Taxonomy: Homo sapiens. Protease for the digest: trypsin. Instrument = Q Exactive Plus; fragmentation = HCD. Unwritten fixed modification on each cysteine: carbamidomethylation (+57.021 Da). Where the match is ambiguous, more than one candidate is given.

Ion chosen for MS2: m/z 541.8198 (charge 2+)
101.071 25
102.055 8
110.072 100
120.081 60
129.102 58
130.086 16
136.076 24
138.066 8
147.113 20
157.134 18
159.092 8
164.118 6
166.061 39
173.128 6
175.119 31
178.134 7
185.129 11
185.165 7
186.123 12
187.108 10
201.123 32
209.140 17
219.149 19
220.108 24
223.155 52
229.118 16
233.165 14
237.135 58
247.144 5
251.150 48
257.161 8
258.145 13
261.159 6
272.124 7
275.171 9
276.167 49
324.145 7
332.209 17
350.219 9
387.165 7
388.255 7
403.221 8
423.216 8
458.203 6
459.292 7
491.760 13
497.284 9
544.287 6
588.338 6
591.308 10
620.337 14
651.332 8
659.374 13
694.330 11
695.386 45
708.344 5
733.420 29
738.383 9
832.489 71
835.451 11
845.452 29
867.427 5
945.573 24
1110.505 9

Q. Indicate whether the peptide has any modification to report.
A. The answer is no.

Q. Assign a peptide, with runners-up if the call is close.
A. HLVLSSGTLR [99%]

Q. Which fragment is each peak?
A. 175.119 [y1], 620.337 [y6], 733.420 [y7], 832.489 [y8], 945.573 [y9], 251.150 [b2], 350.219 [b3], 332.209 [b3-H2O], 223.155 [a2], 110.072 [imm(H)]